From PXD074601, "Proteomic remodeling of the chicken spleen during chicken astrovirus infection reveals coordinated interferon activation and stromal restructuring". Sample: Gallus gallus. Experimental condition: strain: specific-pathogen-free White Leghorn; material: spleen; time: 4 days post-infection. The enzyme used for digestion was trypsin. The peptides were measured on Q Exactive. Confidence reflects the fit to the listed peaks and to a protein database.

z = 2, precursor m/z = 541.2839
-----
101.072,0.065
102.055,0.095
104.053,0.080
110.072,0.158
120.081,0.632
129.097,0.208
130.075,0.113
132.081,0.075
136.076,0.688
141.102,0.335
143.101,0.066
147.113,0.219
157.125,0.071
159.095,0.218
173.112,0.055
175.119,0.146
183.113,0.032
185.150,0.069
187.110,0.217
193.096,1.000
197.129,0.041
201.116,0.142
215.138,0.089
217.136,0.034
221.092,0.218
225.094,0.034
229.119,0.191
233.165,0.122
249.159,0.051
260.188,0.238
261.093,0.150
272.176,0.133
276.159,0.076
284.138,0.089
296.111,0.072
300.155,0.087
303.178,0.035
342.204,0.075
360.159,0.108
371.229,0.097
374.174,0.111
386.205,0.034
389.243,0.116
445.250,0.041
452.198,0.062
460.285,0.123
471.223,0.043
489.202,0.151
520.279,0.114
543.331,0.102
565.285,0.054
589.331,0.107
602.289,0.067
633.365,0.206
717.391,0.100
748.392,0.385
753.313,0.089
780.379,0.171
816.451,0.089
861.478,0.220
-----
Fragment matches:
| m/z | ion |
|---|---|
| 193.096 | a(2) |
| 136.076 | Imm-Y |
| 748.392 | y(6) |
| 861.478 | y(7) |
| 147.113 | y(1) |
| 221.092 | b(2) |
| 633.365 | y(5) |
| 489.202 | internal-DLME |
| 389.243 | y(3) |
| 520.279 | y(4) |
| 374.174 | internal-LME |
| 360.159 | internal-DLM |
| 371.229 | y(3)-H2O |
| 102.055 | Imm-E |
| 104.053 | Imm-M |
| 342.204 | internal-IDL |
Best candidate: GYIDLMELK
Assignment confidence: 99%
Modified residues: none
Elemental formula: C49H80N10O15S
Calculated monoisotopic mass: 1080.5525 Da
Error: +0.7 ppm
Matched intensity: 43%
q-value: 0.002
Measured neutral mass: 1080.553 Da
Residues whose order the peaks leave open: G1-Y2, E7-L8